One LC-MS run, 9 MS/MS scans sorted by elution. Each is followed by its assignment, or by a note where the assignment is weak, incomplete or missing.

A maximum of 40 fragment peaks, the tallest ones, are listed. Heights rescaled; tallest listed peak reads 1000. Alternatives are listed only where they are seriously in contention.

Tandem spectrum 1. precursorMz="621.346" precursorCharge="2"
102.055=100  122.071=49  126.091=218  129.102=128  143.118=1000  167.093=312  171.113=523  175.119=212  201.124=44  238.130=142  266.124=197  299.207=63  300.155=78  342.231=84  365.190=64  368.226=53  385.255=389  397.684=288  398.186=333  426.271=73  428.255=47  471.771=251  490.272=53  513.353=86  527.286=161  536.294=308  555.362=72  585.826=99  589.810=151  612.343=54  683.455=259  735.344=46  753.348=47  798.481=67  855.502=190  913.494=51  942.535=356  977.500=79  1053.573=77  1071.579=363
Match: AVESGDKK[+42.0106]PLR - 60% or AVESGDK[+42.0106]KPLR - 30%
Peak identities (first sequence):
102.055=100 [immonium E]  122.071=49 [unknown]  126.091=218 [immonium K(ac)-NH3]  129.102=128 [unknown]  143.118=1000 [a2]  167.093=312 [unknown]  171.113=523 [b2]  175.119=212 [y1]  201.124=44 [unknown]  238.130=142 [unknown]  266.124=197 [unknown]  299.207=63 [internal-KK[+42.0106]]  300.155=78 [b3]  342.231=84 [y5++]  365.190=64 [unknown]  368.226=53 [y3-NH3]  385.255=389 [y3]  397.684=288 [unknown]  398.186=333 [unknown]  426.271=73 [unknown]  428.255=47 [y7++]  471.771=251 [y8++]  490.272=53 [unknown]  513.353=86 [unknown]  527.286=161 [y9-H2O++]  536.294=308 [y9++]  555.362=72 [y4]  585.826=99 [y10++]  589.810=151 [unknown]  612.343=54 [p-H2O++]  683.455=259 [y5]  735.344=46 [unknown]  753.348=47 [unknown]  798.481=67 [y6]  855.502=190 [y7]  913.494=51 [unknown]  942.535=356 [y8]  977.500=79 [unknown]  1053.573=77 [y9-H2O]  1071.579=363 [y9]

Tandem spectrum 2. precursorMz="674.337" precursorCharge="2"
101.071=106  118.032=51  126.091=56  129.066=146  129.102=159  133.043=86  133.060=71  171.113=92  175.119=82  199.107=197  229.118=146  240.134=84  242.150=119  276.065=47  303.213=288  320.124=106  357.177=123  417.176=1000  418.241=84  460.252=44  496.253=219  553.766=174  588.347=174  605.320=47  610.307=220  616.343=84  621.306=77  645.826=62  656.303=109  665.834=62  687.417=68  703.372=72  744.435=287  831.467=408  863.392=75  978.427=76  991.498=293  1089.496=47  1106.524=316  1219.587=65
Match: GALDC[+57.0215]SGVK[+42.0106]DRK - 90%
Share of listed intensity explained: 60%; Bonds covered: 10 of 11
Peak identities:
101.071=106 [a2]  118.032=51 [unknown]  126.091=56 [immonium K(ac)-NH3]  129.066=146 [b2]  129.102=159 [y1-H2O]  133.043=86 [immonium C(cam)]  133.060=71 [unknown]  171.113=92 [unknown]  175.119=82 [unknown]  199.107=197 [unknown]  229.118=146 [internal-LD]  240.134=84 [unknown]  242.150=119 [b3]  276.065=47 [internal-DC[+57.0215]]  303.213=288 [y2]  320.124=106 [unknown]  357.177=123 [b4]  417.176=1000 [unknown]  418.241=84 [y3]  460.252=44 [unknown]  496.253=219 [y8++]  553.766=174 [y9++]  588.347=174 [y4]  605.320=47 [unknown]  610.307=220 [y10++]  616.343=84 [unknown]  621.306=77 [unknown]  645.826=62 [y11++]  656.303=109 [unknown]  665.834=62 [unknown]  687.417=68 [y5]  703.372=72 [unknown]  744.435=287 [y6]  831.467=408 [y7]  863.392=75 [unknown]  978.427=76 [unknown]  991.498=293 [y8]  1089.496=47 [y9-NH3]  1106.524=316 [y9]  1219.587=65 [unknown]

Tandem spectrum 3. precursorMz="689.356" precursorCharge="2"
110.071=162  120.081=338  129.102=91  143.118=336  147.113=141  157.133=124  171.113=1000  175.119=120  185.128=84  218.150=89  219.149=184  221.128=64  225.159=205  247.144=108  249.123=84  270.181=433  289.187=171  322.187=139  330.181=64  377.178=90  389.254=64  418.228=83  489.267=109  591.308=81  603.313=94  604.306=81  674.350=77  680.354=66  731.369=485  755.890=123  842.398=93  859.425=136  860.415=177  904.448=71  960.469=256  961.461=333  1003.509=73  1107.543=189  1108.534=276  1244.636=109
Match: VAVFTQ[+0.9840]GANAEAAK - 85% or another sequence or form - 15%
Share of listed intensity explained: 74%; Bonds covered: 12 of 13
Peak identities:
110.071=162 [unknown]  120.081=338 [immonium F]  129.102=91 [y1-H2O]  143.118=336 [a2]  147.113=141 [y1]  157.133=124 [unknown]  171.113=1000 [b2]  175.119=120 [unknown]  185.128=84 [unknown]  218.150=89 [y2]  219.149=184 [internal-VF-CO]  221.128=64 [internal-FT-CO]  225.159=205 [unknown]  247.144=108 [internal-VF]  249.123=84 [internal-FT]  270.181=433 [b3]  289.187=171 [y3]  322.187=139 [unknown]  330.181=64 [unknown]  377.178=90 [unknown]  389.254=64 [unknown]  418.228=83 [y4]  489.267=109 [y5]  591.308=81 [unknown]  603.313=94 [y6]  604.306=81 [y12++]  674.350=77 [y7]  680.354=66 [p-H2O++]  731.369=485 [y8]  755.890=123 [unknown]  842.398=93 [y9-H2O]  859.425=136 [unknown]  860.415=177 [y9]  904.448=71 [unknown]  960.469=256 [b10]  961.461=333 [y10]  1003.509=73 [unknown]  1107.543=189 [unknown]  1108.534=276 [y11]  1244.636=109 [unknown]

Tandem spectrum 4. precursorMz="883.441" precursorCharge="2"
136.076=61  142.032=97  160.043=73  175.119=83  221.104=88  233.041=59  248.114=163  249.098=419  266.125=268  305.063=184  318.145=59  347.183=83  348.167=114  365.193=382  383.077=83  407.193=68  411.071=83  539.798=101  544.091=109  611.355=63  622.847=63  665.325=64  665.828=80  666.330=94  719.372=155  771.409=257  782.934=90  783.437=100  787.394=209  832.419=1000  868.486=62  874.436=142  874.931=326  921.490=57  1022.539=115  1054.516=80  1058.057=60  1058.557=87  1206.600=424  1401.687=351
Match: QHVPVFVSDEMVGH[+57.0215]K - 15% or QHVPVFVSDEM[+57.0215]VGHK - 10% or QHVPVFVSDE[+57.0215]MVGHK - 5% or QHVPVFVSD[+57.0215]EMVGHK - 5% or another sequence or form - 65%
Peak identities (first sequence):
136.076=61 [unknown]  142.032=97 [unknown]  160.043=73 [unknown]  175.119=83 [unknown]  221.104=88 [unknown]  233.041=59 [unknown]  248.114=163 [b2-H2O]  249.098=419 [b2-NH3]  266.125=268 [b2]  305.063=184 [unknown]  318.145=59 [unknown]  347.183=83 [b3-H2O]  348.167=114 [b3-NH3]  365.193=382 [b3]  383.077=83 [unknown]  407.193=68 [unknown]  411.071=83 [unknown]  539.798=101 [unknown]  544.091=109 [unknown]  611.355=63 [unknown]  622.847=63 [unknown]  665.325=64 [unknown]  665.828=80 [unknown]  666.330=94 [unknown]  719.372=155 [unknown]  771.409=257 [unknown]  782.934=90 [unknown]  783.437=100 [unknown]  787.394=209 [unknown]  832.419=1000 [unknown]  868.486=62 [unknown]  874.436=142 [p-H2O++]  874.931=326 [p-NH3++]  921.490=57 [unknown]  1022.539=115 [unknown]  1054.516=80 [unknown]  1058.057=60 [unknown]  1058.557=87 [unknown]  1206.600=424 [unknown]  1401.687=351 [y12]

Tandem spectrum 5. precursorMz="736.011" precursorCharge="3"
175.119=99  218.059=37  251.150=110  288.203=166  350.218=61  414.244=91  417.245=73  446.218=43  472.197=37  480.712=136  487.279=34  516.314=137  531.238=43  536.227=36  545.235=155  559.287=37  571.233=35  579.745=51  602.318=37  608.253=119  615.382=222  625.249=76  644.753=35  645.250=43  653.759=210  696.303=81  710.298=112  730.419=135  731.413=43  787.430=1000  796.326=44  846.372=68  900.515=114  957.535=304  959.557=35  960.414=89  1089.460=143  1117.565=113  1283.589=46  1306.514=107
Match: LHVHDEN[+0.9840]NEC[+57.0215]GIGDVVEIR - 80% or LHVHDENN[+0.9840]EC[+57.0215]GIGDVVEIR - 10%
Peak identities (first sequence):
175.119=99 [y1]  218.059=37 [internal-C[+57.0215]G]  251.150=110 [b2]  288.203=166 [y2]  350.218=61 [b3]  414.244=91 [unknown]  417.245=73 [y3]  446.218=43 [unknown]  472.197=37 [b8-NH3++]  480.712=136 [b8++]  487.279=34 [b4]  516.314=137 [y4]  531.238=43 [unknown]  536.227=36 [b9-H2O++]  545.235=155 [b9++]  559.287=37 [y10++]  571.233=35 [unknown]  579.745=51 [unknown]  602.318=37 [unknown]  608.253=119 [unknown]  615.382=222 [y5]  625.249=76 [b10++]  644.753=35 [b11-H2O++]  645.250=43 [b11-NH3++]  653.759=210 [b11++]  696.303=81 [unknown]  710.298=112 [b12++]  730.419=135 [unknown]  731.413=43 [unknown]  787.430=1000 [y7]  796.326=44 [b14++]  846.372=68 [b7]  900.515=114 [y8]  957.535=304 [y9]  959.557=35 [unknown]  960.414=89 [b8]  1089.460=143 [b9]  1117.565=113 [y10]  1283.589=46 [unknown]  1306.514=107 [b11]

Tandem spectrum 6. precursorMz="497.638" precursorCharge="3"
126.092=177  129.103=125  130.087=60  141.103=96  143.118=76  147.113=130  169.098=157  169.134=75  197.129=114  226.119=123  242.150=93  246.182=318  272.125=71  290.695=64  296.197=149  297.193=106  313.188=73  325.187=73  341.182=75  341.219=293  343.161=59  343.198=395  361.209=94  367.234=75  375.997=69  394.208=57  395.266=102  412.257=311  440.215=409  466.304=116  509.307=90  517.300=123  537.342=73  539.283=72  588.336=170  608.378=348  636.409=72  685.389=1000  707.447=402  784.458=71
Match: [+42.0106]-VAKAPVVVPAGVDVK - 55% or VAK[+42.0106]APVVVPAGVDVK - 30% or another sequence or form - 15%
Peak identities (first sequence):
126.092=177 [unknown]  129.103=125 [y1-H2O]  130.087=60 [y1-NH3]  141.103=96 [internal-AP-CO]  143.118=76 [unknown]  147.113=130 [y1]  169.098=157 [internal-AP]  169.134=75 [internal-PV-CO]  197.129=114 [internal-PV]  226.119=123 [internal-PAG]  242.150=93 [unknown]  246.182=318 [y2]  272.125=71 [internal-GVD]  290.695=64 [unknown]  296.197=149 [internal-PVV]  297.193=106 [internal-KAP]  313.188=73 [unknown]  325.187=73 [internal-VPAG]  341.182=75 [unknown]  341.219=293 [b3]  343.161=59 [internal-AGVD]  343.198=395 [y7++]  361.209=94 [y3]  367.234=75 [internal-APVV]  375.997=69 [unknown]  394.208=57 [unknown]  395.266=102 [internal-PVVV]  412.257=311 [b4]  440.215=409 [internal-PAGVD]  466.304=116 [unknown]  509.307=90 [b5]  517.300=123 [y5]  537.342=73 [unknown]  539.283=72 [internal-PAGVDV]  588.336=170 [y6]  608.378=348 [b6]  636.409=72 [unknown]  685.389=1000 [y7]  707.447=402 [b7]  784.458=71 [y8]

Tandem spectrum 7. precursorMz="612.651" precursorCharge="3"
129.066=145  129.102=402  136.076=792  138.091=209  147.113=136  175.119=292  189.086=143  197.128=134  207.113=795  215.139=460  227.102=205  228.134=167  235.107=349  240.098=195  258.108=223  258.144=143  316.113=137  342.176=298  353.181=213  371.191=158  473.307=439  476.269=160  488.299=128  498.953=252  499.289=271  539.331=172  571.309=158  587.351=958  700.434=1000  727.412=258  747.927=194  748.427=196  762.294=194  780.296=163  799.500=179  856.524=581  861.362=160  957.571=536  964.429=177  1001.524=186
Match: AYEDAETVTGVINGK[+42.0106]VK - 90%
Share of listed intensity explained: 62%; Bonds covered: 9 of 16
Peak identities:
129.066=145 [unknown]  129.102=402 [y1-H2O]  136.076=792 [immonium Y]  138.091=209 [unknown]  147.113=136 [y1]  175.119=292 [unknown]  189.086=143 [unknown]  197.128=134 [unknown]  207.113=795 [a2]  215.139=460 [unknown]  227.102=205 [unknown]  228.134=167 [internal-IN]  235.107=349 [b2]  240.098=195 [unknown]  258.108=223 [unknown]  258.144=143 [internal-VTG]  316.113=137 [internal-EDA]  342.176=298 [internal-NGK[+42.0106]]  353.181=213 [unknown]  371.191=158 [unknown]  473.307=439 [y4]  476.269=160 [unknown]  488.299=128 [unknown]  498.953=252 [unknown]  499.289=271 [unknown]  539.331=172 [unknown]  571.309=158 [unknown]  587.351=958 [y5]  700.434=1000 [y6]  727.412=258 [unknown]  747.927=194 [unknown]  748.427=196 [unknown]  762.294=194 [b7-H2O]  780.296=163 [b7]  799.500=179 [y7]  856.524=581 [y8]  861.362=160 [b8-H2O]  957.571=536 [y9]  964.429=177 [unknown]  1001.524=186 [unknown]

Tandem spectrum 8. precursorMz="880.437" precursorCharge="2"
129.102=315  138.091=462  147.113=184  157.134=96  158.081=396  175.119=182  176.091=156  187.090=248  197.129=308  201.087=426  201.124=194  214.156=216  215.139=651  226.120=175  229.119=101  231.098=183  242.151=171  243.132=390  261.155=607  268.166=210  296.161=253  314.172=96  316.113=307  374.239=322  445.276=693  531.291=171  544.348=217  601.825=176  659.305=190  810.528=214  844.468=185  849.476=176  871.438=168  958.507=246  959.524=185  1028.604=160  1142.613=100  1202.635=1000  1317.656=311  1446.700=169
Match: Q[+0.9840]LAEDPFNNWVALNK - 99%
Share of listed intensity explained: 61%; Bonds covered: 11 of 14
Peak identities:
129.102=315 [y1-H2O]  138.091=462 [unknown]  147.113=184 [y1]  157.134=96 [unknown]  158.081=396 [unknown]  175.119=182 [unknown]  176.091=156 [unknown]  187.090=248 [unknown]  197.129=308 [unknown]  201.087=426 [internal-AE]  201.124=194 [unknown]  214.156=216 [unknown]  215.139=651 [a2]  226.120=175 [unknown]  229.119=101 [unknown]  231.098=183 [unknown]  242.151=171 [unknown]  243.132=390 [b2]  261.155=607 [y2]  268.166=210 [unknown]  296.161=253 [b3-H2O]  314.172=96 [b3]  316.113=307 [internal-AED]  374.239=322 [y3]  445.276=693 [y4]  531.291=171 [unknown]  544.348=217 [y5]  601.825=176 [y10++]  659.305=190 [unknown]  810.528=214 [unknown]  844.468=185 [y7]  849.476=176 [unknown]  871.438=168 [p-H2O++]  958.507=246 [y8]  959.524=185 [unknown]  1028.604=160 [unknown]  1142.613=100 [unknown]  1202.635=1000 [y10]  1317.656=311 [y11]  1446.700=169 [y12]

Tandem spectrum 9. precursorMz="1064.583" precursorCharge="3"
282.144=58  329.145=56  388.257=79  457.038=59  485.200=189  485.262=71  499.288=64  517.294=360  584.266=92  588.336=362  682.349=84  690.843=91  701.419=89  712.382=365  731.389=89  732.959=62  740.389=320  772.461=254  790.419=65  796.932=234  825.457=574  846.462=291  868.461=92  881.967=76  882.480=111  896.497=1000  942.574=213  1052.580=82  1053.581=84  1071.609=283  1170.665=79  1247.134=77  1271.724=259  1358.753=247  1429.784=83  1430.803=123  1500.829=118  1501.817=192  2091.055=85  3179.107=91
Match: HIYAQVIAPNGSEVLVAASTVEK[+42.0106]AIAEQLK - 90%
Share of listed intensity explained: 84%; Bonds covered: 18 of 29
Peak identities:
282.144=58 [unknown]  329.145=56 [internal-AEQ]  388.257=79 [y3]  457.038=59 [unknown]  485.200=189 [internal-PNGSE]  485.262=71 [unknown]  499.288=64 [y4-H2O]  517.294=360 [y4]  584.266=92 [internal-PNGSEV]  588.336=362 [y5]  682.349=84 [b13-NH3++]  690.843=91 [b13++]  701.419=89 [y6]  712.382=365 [b6]  731.389=89 [b14-H2O++]  732.959=62 [unknown]  740.389=320 [b14++]  772.461=254 [y7]  790.419=65 [unknown]  796.932=234 [b15++]  825.457=574 [b7]  846.462=291 [b16++]  868.461=92 [unknown]  881.967=76 [b17++]  882.480=111 [unknown]  896.497=1000 [b8]  942.574=213 [y8]  1052.580=82 [unknown]  1053.581=84 [y9-H2O]  1071.609=283 [y9]  1170.665=79 [y10]  1247.134=77 [unknown]  1271.724=259 [y11]  1358.753=247 [y12]  1429.784=83 [y13]  1430.803=123 [unknown]  1500.829=118 [y14]  1501.817=192 [unknown]  2091.055=85 [unknown]  3179.107=91 [unknown]

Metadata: Conditions of this sample: method: data-dependent acquisition. The peptides come from proteins digested with trypsin. The fragmentation method was HCD.